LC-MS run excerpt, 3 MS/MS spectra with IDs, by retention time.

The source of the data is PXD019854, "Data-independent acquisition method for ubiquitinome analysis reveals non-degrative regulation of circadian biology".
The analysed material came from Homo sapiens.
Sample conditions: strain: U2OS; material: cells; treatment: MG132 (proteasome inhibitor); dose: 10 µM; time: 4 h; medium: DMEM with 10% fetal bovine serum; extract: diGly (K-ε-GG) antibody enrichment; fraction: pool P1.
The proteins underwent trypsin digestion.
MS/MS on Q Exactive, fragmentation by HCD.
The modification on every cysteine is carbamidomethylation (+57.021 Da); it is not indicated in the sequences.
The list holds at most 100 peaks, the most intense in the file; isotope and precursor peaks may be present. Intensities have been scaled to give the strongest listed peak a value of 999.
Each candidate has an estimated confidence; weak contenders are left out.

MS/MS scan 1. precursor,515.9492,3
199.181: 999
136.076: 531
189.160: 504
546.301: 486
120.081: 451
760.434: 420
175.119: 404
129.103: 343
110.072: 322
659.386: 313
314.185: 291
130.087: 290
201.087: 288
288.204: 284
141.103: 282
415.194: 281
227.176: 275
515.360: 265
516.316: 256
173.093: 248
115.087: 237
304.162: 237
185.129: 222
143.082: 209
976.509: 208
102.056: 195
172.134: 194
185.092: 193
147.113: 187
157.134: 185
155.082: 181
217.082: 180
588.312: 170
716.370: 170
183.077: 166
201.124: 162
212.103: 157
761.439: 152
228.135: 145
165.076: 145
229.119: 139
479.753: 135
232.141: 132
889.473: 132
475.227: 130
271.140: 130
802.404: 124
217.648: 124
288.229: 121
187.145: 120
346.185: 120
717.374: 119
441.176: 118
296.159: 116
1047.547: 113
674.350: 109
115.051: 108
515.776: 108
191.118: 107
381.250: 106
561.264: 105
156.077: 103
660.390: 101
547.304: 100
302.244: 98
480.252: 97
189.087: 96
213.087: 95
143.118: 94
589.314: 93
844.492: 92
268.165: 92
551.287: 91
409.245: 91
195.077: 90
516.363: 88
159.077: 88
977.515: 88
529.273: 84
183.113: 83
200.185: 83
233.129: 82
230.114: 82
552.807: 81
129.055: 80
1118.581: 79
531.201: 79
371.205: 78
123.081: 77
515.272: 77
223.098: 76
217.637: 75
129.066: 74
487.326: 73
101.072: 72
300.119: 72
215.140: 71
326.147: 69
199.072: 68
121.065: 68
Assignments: a1 = 102.056; a2 = 173.093; y1 = 175.119; b2-H2O = 183.077; b2 = 201.087; int(AAS-H2O) = 212.103; int(AAS) = 230.114; b3-H2O = 296.159; y2 = 304.162; b4-H2O = 409.245; y7-H2O^2+ = 479.753; y7-H2O^2+ isotope = 480.252; y3-NH3 = 529.273; y3 = 546.301; y3 isotope = 547.304; y9-NH3^2+ = 551.287; y4 = 659.386; y4 isotope = 660.390; y5 = 760.434; y5 isotope = 761.439; y6 = 889.473; y7 = 976.509; y7 isotope = 977.515; y8 = 1047.547; y9 = 1118.581
Proposed sequence: EALIAASETLK[GG]ER via the M+1 peak
Probability correct: 99%
Modified residues: a diglycine remnant of ubiquitin on K11
Monoisotopic mass: 1543.8206 Da
Order not fixed by the main ion series: E1-A2

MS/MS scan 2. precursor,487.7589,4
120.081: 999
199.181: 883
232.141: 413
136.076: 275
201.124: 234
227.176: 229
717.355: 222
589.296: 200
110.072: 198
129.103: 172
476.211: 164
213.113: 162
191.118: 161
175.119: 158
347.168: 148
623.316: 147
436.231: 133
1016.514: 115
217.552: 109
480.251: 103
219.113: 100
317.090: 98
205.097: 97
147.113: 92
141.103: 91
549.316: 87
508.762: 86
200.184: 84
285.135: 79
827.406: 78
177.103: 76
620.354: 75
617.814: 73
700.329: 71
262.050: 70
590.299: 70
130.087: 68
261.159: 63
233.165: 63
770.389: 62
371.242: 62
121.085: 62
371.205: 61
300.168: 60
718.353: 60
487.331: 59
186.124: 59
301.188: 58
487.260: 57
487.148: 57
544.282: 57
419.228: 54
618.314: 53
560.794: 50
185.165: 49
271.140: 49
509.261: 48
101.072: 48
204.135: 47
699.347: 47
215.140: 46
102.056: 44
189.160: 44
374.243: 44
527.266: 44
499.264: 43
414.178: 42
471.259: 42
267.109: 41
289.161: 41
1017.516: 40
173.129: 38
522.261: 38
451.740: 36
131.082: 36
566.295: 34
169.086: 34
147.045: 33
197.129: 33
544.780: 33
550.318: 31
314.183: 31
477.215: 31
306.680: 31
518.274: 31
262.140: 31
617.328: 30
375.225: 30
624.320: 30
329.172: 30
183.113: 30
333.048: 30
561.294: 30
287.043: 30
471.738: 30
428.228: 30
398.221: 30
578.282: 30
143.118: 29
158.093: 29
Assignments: imm. Q = 101.072; imm. E = 102.056; imm. H = 110.072; imm. F = 120.081; imm. F isotope = 121.085; y1-NH3 = 158.093; y1 = 175.119; a2 = 233.165; b2 = 261.159; y2 = 289.161; b6^2+ = 371.205; b3 = 398.221; int(FHE) = 414.178; y3 = 436.231; y7-H2O^2+ = 480.251; a4 = 499.264; b4 = 527.266; y4 = 549.316; y4 isotope = 550.318; y5 = 620.354
Proposed sequence: IFHELTQTDK[GG]ALFNR via the M+1 peak
Probability correct: 95%
Modified residues: a diglycine remnant of ubiquitin on K10
Monoisotopic mass: 1946.0010 Da
Order not fixed by the main ion series: I1-F2, L5-T6, Q7-K10

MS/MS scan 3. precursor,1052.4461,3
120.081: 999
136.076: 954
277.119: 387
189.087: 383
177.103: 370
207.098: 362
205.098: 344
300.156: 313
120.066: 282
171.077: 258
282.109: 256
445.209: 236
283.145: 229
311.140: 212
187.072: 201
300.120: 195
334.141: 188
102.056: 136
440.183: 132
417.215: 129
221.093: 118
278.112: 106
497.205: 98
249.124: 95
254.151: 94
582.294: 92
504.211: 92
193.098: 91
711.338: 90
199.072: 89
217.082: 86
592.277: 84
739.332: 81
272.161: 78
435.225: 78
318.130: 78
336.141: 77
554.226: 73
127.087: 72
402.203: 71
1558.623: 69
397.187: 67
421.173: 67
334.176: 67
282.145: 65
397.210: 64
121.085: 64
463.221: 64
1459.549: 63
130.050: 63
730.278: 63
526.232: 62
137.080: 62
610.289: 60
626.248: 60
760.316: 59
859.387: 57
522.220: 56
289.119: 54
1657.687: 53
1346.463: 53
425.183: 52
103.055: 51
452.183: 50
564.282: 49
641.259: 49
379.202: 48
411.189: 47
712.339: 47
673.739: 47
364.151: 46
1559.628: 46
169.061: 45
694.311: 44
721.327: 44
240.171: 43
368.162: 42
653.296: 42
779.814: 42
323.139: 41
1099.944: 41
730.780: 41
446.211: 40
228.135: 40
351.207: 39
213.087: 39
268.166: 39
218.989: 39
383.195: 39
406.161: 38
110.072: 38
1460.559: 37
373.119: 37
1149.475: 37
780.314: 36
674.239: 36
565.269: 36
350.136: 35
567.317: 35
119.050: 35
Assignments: a1 = 102.056; imm. H = 110.072; y1 = 120.066; imm. F = 120.081; imm. F isotope = 121.085; imm. Y = 136.076; imm. Y isotope = 137.080; b2-H2O = 169.061; int(GF-CO) = 177.103; b2 = 187.072; y2-H2O = 189.087; int(GY-CO) = 193.098; int(SE-H2O) = 199.072; int(GF) = 205.098; y2 = 207.098; int(PD) = 213.087; int(SE) = 217.082; int(GY) = 221.093; int(FE-CO) = 249.124; a3 = 272.161; int(FE) = 277.119; int(GYG) = 278.112; b3-H2O = 282.145; int(YF-CO) = 283.145; b3 = 300.156; int(YF) = 311.140; y3-H2O = 318.130; int(GFE) = 334.141; int(GIY) = 334.176; y3 = 336.141; int(FES) = 364.151; int(YGF) = 368.162; int(PDC) = 373.119; int(GFES) = 421.173; int(GYGF) = 425.183; a4 = 435.225; int(YFE) = 440.183; b4-H2O = 445.209; b4-H2O isotope = 446.211; b4 = 463.221; int(YGFE) = 497.205; y5-H2O = 522.220; a5 = 582.294; b5-H2O = 592.277; b5 = 610.289; a6 = 711.338; a6 isotope = 712.339; b6-H2O = 721.327; b6 = 739.332; y7 = 760.316; y8 = 859.387
Proposed sequence: EGIYFEPDCSSEDM[Oxidation]DHGVLVVGYGFEST
Probability correct: 85%
Modified residues: oxidation on M14
Monoisotopic mass: 3154.3060 Da
Specificity: one end was not made by the enzyme
Order not fixed by the main ion series: E1-G2, P7-V20, G22-F25